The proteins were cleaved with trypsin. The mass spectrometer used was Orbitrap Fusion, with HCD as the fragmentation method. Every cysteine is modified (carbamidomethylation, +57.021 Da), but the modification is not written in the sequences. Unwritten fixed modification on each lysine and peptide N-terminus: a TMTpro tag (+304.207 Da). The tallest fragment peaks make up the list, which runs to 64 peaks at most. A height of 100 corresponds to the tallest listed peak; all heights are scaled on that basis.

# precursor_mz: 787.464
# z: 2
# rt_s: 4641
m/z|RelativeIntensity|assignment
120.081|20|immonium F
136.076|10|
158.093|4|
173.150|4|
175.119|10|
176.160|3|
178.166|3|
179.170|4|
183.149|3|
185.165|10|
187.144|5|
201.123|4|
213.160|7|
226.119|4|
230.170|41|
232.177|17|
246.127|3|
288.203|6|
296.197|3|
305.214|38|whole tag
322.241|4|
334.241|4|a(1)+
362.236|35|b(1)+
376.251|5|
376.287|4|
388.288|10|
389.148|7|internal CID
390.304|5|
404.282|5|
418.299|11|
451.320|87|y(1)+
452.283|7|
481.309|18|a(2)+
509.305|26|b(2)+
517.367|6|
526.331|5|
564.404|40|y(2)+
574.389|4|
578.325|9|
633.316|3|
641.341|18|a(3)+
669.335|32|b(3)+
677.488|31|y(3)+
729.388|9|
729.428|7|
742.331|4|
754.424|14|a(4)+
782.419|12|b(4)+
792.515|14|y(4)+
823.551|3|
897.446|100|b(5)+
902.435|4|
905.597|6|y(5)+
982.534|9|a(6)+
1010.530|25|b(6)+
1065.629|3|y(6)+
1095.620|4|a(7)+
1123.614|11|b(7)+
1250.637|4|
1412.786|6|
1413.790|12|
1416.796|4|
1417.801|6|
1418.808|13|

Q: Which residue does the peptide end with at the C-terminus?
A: Lysine (K)

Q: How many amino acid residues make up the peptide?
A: The peptide has 8 residues.

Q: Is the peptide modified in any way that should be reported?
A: Negative.

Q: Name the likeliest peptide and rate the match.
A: GFCIDILK - near certain, 99%